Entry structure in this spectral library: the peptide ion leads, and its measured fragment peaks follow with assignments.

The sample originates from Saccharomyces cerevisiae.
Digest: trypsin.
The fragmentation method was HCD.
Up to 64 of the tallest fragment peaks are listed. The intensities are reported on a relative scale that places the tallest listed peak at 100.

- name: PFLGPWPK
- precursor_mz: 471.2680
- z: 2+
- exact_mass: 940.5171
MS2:
(101.1080, 5) <imm K>
(110.0719, 29)
(120.0813, 28) <imm F>
(129.1028, 19) <y1-H2O>
(130.0659, 3)
(130.0868, 7) <y1-NH3>
(136.0763, 10)
(147.1133, 18) <y1>
(155.0826, 7) <int(GP)>
(157.1343, 5)
(159.0922, 10) <imm W>
(173.1297, 4)
(175.1206, 3)
(183.1500, 100)
(183.1708, 4)
(186.1256, 3)
(195.0888, 6)
(204.1353, 13)
(211.1452, 29)
(213.0987, 3)
(217.1346, 75) <a2>
(226.1557, 14) <y2-H2O>
(233.1299, 10)
(233.1665, 6)
(243.1350, 4)
(244.1667, 78) <y2>
(245.1298, 33) <b2>
(256.1458, 12) <int(PW-CO)>
(257.1429, 5)
(261.1244, 13)
(268.1666, 6) <int(LGP)>
(284.1412, 11) <int(PW)>
(285.1360, 9)
(313.1677, 4)
(323.1850, 4)
(326.1714, 5)
(341.2008, 23)
(358.2127, 5) <b3>
(414.1777, 5)
(415.2409, 3) <b4>
(426.2532, 11)
(430.2473, 4) <y3>
(453.2240, 3)
(454.2463, 5) <int(LGPW)>
(488.2638, 17)
(499.2698, 8)
(527.2697, 10)
(528.2864, 3)
(556.2886, 3)
(569.3281, 5)
(573.3233, 6)
(584.3210, 33) <y5>
(599.3010, 4)
(601.3129, 4)
(612.3568, 3)
(617.3066, 14)
(640.3464, 5)
(670.3753, 8)
(697.4043, 45) <y6>
(699.3787, 3)
(712.3839, 4)
(730.3927, 53)
(843.4758, 21)
(844.4760, 52) <y7>
END
Confidence in the match: 99%

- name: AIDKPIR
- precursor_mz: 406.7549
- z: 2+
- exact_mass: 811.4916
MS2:
(102.0555, 3)
(102.5759, 2)
(110.0721, 8)
(120.0813, 13)
(129.1028, 54)
(130.0873, 8)
(133.0618, 6)
(136.0769, 8)
(147.1133, 12)
(157.1100, 3) <y1-H2O>
(157.1342, 100) <a2>
(173.1294, 3)
(175.1202, 18) <y1>
(181.8298, 3)
(185.1296, 15) <b2>
(185.1646, 5)
(198.0094, 2)
(201.1241, 5) <int(ID-CO)>
(204.1351, 3)
(205.7215, 2)
(215.1398, 2)
(226.1207, 11)
(228.1693, 2)
(229.1190, 4) <int(ID)>
(243.1367, 3)
(244.1310, 11) <int(DK)>
(257.1814, 4) <y4++>
(288.2040, 3) <y2>
(300.1572, 3) <b3>
(314.6950, 7) <y5++>
(338.1790, 3)
(355.2020, 4)
(368.2325, 5) <y3-NH3>
(371.2365, 9) <y6++>
(377.1546, 2)
(385.2577, 48) <y3>
(453.2083, 3)
(483.2973, 3)
(496.3225, 3) <y4-NH3>
(501.3079, 15)
(513.2577, 1)
(513.3524, 44) <y4>
(583.3686, 3)
(610.3809, 3)
(611.3622, 5) <y5-NH3>
(628.3804, 94) <y5>
(628.5125, 5)
(633.3224, 5)
(698.3892, 8)
(700.4398, 5)
(741.4628, 4) <y6>
END
Confidence in the match: 99%